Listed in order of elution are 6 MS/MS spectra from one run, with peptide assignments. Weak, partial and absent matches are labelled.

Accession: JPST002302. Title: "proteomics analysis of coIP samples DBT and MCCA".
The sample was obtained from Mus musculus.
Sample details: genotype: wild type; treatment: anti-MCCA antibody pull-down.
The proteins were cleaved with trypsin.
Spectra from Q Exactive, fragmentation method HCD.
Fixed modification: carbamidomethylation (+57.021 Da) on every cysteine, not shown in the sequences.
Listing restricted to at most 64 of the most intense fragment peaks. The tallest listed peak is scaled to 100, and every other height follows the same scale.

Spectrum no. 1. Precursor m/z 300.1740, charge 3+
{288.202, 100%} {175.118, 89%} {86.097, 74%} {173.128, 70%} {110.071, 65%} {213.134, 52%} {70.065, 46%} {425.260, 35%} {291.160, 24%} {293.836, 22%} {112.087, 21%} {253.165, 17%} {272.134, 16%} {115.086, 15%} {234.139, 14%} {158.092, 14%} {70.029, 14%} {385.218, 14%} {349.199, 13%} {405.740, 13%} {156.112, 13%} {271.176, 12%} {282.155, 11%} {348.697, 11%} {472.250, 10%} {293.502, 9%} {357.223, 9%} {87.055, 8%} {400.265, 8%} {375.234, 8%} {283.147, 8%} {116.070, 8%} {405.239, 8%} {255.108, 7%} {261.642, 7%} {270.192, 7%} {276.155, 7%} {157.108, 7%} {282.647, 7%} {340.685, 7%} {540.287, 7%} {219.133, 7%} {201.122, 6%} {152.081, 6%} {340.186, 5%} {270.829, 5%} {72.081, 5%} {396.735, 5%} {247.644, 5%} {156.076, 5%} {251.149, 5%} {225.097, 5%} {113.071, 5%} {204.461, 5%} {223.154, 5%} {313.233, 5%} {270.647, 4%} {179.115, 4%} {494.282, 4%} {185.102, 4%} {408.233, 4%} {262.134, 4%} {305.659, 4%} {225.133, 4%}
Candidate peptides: {"SDLRHLR with an M+2 precursor": "60%", "SDRLHLR with an M+2 precursor": "20%", "something else": "20%"}
The peaks leave doubt about the order of one residue pair.
Precursor neutral mass: 897.500 Da (M+2 peak)
Peak annotations for the leading candidate: {"288.202": "y2", "175.118": "y1", "86.097": "immonium L/I", "110.071": "immonium H", "213.134": "y3²⁺", "425.260": "y3", "293.836": "prec-H2O³⁺ iso1", "112.087": "immonium R-NH3", "158.092": "y1-NH3", "385.218": "DLR internal", "405.740": "y6²⁺ iso1", "271.176": "y2-NH3", "472.250": "b4", "293.502": "prec-H2O³⁺", "405.239": "y6²⁺", "270.192": "y2-H2O", "157.108": "y1-H2O", "251.149": "HL internal", "223.154": "HL-CO internal", "408.233": "y3-NH3"}

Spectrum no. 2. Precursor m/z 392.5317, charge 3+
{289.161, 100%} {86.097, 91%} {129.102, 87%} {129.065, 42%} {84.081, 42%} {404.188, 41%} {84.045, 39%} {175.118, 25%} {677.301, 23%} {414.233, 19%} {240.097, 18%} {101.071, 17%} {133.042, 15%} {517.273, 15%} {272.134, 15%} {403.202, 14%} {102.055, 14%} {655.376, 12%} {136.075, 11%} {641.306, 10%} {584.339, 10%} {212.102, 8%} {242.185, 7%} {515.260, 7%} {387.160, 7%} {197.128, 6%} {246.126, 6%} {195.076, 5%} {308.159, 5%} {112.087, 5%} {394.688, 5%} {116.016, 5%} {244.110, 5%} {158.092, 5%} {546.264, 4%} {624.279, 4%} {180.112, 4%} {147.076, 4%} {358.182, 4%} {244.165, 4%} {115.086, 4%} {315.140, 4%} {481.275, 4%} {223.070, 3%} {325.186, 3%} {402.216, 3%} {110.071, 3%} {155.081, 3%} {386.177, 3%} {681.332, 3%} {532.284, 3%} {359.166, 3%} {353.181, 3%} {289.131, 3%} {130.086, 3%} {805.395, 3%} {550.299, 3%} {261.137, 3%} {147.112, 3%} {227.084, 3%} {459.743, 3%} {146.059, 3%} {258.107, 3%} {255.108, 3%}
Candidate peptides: {"EQIKCLN(deam)NR": "99%"}
PTMs: deamidation on N7 | Molecular formula: C47H82N16O17S | Intensity explained: 65% | Precursor neutral mass: 1174.573 Da | Stretches of unproven order: E1-Q2
Peak annotations: {"289.161": "y2", "86.097": "immonium L/I", "84.081": "immonium K-NH3", "404.188": "y3", "84.045": "immonium E-H2O", "175.118": "y1", "677.301": "y5", "240.097": "b2-H2O", "101.071": "immonium Q", "133.042": "immonium C(cam)", "517.273": "y4", "272.134": "y2-NH3", "403.202": "y6²⁺", "102.055": "a1", "641.306": "b5-H2O", "242.185": "IK internal", "515.260": "y8-NH3²⁺", "387.160": "y3-NH3", "112.087": "immonium R-NH3", "394.688": "y6-NH3²⁺", "158.092": "y1-NH3", "481.275": "b4-H2O", "402.216": "IKC internal", "386.177": "y3-H2O", "353.181": "b3-H2O", "289.131": "KC internal", "805.395": "y6", "261.137": "KC-CO internal", "459.743": "y7²⁺", "258.107": "b2"}

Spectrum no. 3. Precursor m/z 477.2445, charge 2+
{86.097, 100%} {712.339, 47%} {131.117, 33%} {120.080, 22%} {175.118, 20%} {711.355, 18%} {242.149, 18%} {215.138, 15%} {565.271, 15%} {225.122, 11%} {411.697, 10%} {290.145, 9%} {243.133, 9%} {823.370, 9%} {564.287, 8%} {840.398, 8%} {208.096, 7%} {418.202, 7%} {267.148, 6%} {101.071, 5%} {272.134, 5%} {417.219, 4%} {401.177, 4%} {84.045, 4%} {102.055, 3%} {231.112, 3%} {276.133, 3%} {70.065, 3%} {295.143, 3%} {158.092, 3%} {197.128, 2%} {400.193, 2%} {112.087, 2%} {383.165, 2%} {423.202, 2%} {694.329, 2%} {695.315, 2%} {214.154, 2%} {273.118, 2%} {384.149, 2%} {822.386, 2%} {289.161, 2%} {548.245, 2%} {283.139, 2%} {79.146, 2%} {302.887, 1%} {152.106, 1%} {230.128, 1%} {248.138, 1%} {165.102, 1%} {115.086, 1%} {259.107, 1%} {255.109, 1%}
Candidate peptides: {"LQFFQN(deam)R": "90%", "LQFFQ(deam)NR": "10%"}
Localization is not certain.
PTMs: deamidation on N6 | Molecular formula: C44H64N12O12 | Intensity explained: 70% | Precursor neutral mass: 952.474 Da | Stretches of unproven order: none
Peak annotations for the leading candidate: {"86.097": "immonium L/I", "712.339": "y5", "120.080": "immonium F", "175.118": "y1", "242.149": "b2", "565.271": "y4", "225.122": "b2-NH3", "290.145": "y2", "823.370": "y6-NH3", "840.398": "y6", "418.202": "y3", "267.148": "FF-CO internal", "101.071": "immonium Q", "272.134": "y2-H2O", "401.177": "y3-NH3", "84.045": "immonium Q-NH3", "276.133": "QF internal", "295.143": "FF internal", "158.092": "y1-NH3", "400.193": "y3-H2O", "112.087": "immonium R-NH3", "423.202": "QFF internal", "695.315": "y5-NH3", "214.154": "a2", "273.118": "y2-NH3", "548.245": "y4-NH3", "283.139": "y4²⁺", "248.138": "QF-CO internal"}

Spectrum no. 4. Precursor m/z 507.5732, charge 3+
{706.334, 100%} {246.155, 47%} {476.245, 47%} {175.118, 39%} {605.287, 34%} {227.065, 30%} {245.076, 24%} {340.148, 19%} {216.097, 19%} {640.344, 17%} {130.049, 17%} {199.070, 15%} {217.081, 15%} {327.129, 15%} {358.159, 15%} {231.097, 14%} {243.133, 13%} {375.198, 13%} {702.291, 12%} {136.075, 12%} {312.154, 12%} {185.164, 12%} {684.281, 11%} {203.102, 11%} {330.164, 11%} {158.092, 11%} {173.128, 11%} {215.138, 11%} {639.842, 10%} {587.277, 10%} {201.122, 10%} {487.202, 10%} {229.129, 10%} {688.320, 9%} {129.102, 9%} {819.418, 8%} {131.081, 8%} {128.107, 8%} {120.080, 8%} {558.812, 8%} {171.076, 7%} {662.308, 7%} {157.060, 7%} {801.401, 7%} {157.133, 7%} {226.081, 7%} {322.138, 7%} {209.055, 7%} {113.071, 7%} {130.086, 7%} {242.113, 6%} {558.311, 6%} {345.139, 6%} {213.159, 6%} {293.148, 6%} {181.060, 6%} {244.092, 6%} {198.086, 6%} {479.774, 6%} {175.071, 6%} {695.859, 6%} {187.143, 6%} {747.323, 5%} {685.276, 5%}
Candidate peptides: {"(ac)-DSLENTLTETEAR": "90%"}
PTMs: acetylation on the N-terminus | Molecular formula: C61H101N17O28 | Intensity explained: 73% | Precursor neutral mass: 1519.698 Da | Stretches of unproven order: D1-S2, N5-T6
Peak annotations: {"706.334": "y6", "246.155": "y2", "476.245": "y4", "175.118": "y1", "605.287": "y5", "227.065": "b2-H2O", "245.076": "b2", "340.148": "b3-H2O", "216.097": "NT internal", "130.049": "a1", "217.081": "a2", "327.129": "ENT-H2O internal", "358.159": "b3", "231.097": "TE internal", "243.133": "LE internal", "375.198": "y3", "702.291": "b6", "684.281": "b6-H2O", "203.102": "TE-CO internal", "330.164": "a3", "158.092": "y1-NH3", "173.128": "SL-CO internal", "215.138": "TL internal", "587.277": "y5-H2O", "201.122": "SL internal", "487.202": "b4", "229.129": "y2-NH3", "688.320": "y6-H2O", "819.418": "y7", "801.401": "y7-H2O", "226.081": "EN-H2O internal", "345.139": "ENT internal", "244.092": "EN internal", "198.086": "NT-H2O internal", "187.143": "TL-CO internal"}

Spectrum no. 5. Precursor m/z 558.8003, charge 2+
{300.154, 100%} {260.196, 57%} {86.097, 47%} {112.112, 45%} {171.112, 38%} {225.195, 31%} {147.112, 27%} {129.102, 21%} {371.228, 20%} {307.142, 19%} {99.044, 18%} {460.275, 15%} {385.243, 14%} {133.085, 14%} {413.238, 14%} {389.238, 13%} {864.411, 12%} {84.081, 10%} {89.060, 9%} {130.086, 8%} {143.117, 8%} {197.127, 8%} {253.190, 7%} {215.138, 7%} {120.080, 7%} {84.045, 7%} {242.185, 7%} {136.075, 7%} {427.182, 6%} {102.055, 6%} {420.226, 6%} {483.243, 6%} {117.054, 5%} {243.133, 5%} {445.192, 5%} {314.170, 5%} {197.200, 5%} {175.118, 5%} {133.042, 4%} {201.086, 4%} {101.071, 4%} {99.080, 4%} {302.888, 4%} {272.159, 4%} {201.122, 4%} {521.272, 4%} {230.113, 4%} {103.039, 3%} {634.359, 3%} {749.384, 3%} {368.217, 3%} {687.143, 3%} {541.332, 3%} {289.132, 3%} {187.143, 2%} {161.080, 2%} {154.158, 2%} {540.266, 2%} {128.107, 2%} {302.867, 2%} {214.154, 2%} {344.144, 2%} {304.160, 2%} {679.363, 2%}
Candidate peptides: {"(+26)-ILDDLTLCK": "90%"}
PTMs: an acetaldehyde adduct on the N-terminus | Intensity explained: 37% | Precursor neutral mass: 1115.586 Da | Stretches of unproven order: I1-L2
Peak annotations: {"86.097": "immonium L/I", "112.112": "a1", "225.195": "a2", "147.112": "y1", "129.102": "y1-H2O", "307.142": "y2", "864.411": "y7", "84.081": "immonium K-NH3", "130.086": "y1-NH3", "253.190": "b2", "420.226": "y3", "483.243": "b4", "445.192": "DDLT internal", "133.042": "immonium C(cam)", "521.272": "y4", "634.359": "y5", "749.384": "y6", "368.217": "b3", "289.132": "y2-H2O", "344.144": "LDD internal", "679.363": "b6-H2O"}

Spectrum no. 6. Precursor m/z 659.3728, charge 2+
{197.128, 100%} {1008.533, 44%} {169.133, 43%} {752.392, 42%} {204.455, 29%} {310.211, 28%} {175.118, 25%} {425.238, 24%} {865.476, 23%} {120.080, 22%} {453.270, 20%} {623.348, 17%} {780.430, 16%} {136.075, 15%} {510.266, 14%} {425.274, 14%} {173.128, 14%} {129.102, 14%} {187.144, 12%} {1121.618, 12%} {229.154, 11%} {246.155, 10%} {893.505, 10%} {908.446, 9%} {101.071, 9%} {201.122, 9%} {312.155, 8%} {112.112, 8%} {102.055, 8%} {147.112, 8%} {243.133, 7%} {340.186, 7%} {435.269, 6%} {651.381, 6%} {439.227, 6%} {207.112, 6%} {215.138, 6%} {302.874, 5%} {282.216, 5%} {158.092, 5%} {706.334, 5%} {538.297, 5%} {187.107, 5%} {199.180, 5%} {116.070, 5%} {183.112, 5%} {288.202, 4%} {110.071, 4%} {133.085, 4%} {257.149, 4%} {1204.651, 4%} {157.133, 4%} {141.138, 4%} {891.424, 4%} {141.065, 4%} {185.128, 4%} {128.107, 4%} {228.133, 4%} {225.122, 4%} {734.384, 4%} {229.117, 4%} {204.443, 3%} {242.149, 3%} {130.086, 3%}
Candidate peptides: {"(+26)-LGLDVEIITYR": "70%", "something else": "30%"}
Precursor neutral mass: 1316.731 Da
Peak annotations: {"197.128": "b2", "1008.533": "y8", "169.133": "a2", "310.211": "b3", "175.118": "y1", "425.238": "b4", "136.075": "immonium Y", "187.144": "IT-CO internal", "1121.618": "y9", "893.505": "y7", "201.122": "LD-CO internal", "112.112": "a1", "102.055": "immonium E", "243.133": "EI internal", "439.227": "y3", "215.138": "IT internal", "282.216": "a3", "158.092": "y1-NH3", "225.122": "EI-H2O internal", "229.117": "LD internal"}